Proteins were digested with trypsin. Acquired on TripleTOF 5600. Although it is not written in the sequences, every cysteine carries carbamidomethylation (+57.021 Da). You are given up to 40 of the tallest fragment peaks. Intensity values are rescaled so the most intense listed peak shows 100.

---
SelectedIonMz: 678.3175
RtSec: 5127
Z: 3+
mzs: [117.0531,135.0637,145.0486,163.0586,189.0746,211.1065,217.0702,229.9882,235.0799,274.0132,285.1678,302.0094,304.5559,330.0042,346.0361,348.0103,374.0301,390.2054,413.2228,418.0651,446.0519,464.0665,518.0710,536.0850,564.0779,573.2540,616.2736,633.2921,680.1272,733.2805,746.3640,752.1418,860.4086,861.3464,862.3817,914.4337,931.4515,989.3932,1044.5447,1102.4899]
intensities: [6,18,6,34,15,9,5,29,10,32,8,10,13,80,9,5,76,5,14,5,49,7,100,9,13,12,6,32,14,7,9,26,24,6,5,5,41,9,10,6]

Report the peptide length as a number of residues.
Peptide length = 16 residues.

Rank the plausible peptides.
#1 RQQCCQQLANINEQSR: 99%

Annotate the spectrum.
285.1678: b2, 390.2054: y3, 413.2228: b3, 573.2540: b4, 616.2736: y5-NH3, 633.2921: y5, 733.2805: b5, 746.3640: y6, 860.4086: y7, 861.3464: b6, 914.4337: y8-NH3, 931.4515: y8, 989.3932: b7, 1044.5447: y9, 1102.4899: b8

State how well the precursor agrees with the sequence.
Theory gives m/z 678.3182; the error is then -1.0 ppm.

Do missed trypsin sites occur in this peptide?
1 skipped, after R1.